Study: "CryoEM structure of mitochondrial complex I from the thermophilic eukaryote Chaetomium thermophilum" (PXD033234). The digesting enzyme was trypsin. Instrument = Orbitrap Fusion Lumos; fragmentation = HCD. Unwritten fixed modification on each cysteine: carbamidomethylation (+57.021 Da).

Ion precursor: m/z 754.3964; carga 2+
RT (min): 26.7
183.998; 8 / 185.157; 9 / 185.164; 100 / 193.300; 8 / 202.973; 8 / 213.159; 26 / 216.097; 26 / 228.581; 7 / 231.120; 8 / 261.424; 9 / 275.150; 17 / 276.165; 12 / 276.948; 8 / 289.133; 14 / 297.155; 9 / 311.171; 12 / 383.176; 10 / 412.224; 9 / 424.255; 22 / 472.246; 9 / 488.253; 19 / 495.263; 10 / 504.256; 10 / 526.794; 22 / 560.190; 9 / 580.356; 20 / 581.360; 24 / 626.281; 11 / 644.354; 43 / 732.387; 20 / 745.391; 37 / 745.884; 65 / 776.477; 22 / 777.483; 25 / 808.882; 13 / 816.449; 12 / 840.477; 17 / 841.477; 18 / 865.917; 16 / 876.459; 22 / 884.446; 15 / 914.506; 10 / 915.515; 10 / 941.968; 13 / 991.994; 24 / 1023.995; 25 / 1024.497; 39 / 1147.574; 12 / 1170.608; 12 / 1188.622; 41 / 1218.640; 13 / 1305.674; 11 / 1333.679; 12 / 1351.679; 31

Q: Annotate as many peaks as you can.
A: 504.256 [b4]; 745.391 [precursor-H2O++]; 745.884 [precursor-NH3++]; 816.449 [y8]; 876.459 [b8]; 1147.574 [b11]; 1170.608 [y12-H2O]; 1188.622 [y12]; 1305.674 [a13]; 1333.679 [b13]; 1351.679 [y13]

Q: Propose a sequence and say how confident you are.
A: RYPSSTLAPSSVSR
Estimated probability: 0.99

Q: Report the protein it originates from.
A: J domain-containing protein (CTHT_0060520, G0SF21, Chaetomium thermophilum), residues 7 to 20.

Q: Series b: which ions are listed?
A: b4, b8, b11 and b13.